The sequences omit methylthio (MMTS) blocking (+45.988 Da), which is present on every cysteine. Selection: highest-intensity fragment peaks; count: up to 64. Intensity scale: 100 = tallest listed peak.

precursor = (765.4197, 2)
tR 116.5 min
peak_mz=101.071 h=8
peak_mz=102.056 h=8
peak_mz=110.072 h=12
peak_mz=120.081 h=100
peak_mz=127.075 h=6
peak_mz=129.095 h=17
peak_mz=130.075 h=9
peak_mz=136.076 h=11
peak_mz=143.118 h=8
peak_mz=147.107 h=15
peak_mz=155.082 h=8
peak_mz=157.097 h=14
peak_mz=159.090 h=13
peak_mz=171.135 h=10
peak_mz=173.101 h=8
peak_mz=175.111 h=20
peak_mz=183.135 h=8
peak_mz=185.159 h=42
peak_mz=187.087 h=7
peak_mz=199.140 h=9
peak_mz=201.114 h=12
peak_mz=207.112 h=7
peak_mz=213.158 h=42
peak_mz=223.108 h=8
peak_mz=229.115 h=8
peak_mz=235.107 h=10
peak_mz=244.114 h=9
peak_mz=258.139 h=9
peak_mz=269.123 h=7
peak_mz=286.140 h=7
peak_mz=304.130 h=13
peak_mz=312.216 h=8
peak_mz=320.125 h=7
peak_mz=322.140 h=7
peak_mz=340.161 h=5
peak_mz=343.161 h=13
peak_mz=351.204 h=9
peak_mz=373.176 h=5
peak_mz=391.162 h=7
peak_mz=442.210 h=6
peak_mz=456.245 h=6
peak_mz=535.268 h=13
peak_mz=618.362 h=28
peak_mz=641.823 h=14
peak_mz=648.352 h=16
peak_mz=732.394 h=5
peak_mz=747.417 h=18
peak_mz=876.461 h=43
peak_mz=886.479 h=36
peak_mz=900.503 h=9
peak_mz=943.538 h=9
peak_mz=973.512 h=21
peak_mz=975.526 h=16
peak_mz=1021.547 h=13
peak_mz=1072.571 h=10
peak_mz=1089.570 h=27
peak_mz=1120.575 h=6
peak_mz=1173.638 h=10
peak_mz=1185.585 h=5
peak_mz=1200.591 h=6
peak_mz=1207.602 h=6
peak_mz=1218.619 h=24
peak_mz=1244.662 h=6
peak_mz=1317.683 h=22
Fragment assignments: 535.268 y_4, 648.352 y_5 +L, 747.417 y_6 +V, 876.461 y_7 +E, 975.526 y_8 +V, 1089.570 y_9 +N, 1218.619 y_10 +E, 1317.683 y_11 +V, 213.158 b_2 +LV, 1200.591 y_10-H2O, 343.161 internal VEN, 101.071 imm(Q), 102.056 imm(E)
Peptide: LVVENVEVLTQMR [confident]
Monoisotopic mass: 1528.8283 Da
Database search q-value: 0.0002
Protein: Nck-associated protein 1 (NCKAP1, A0A8V0YC99)
Organism: Gallus gallus
Precursor neutral mass: 1528.825 Da

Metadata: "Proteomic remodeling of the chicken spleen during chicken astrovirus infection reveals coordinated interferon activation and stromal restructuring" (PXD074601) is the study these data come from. The sample originates from Gallus gallus. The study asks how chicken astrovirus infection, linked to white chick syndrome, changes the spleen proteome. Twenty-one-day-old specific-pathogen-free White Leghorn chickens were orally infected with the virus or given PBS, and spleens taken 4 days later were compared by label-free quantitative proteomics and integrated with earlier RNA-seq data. The sample: strain: specific-pathogen-free White Leghorn; material: spleen; time: 4 days post-infection. enzyme=trypsin. Acquisition instrument: Q Exactive.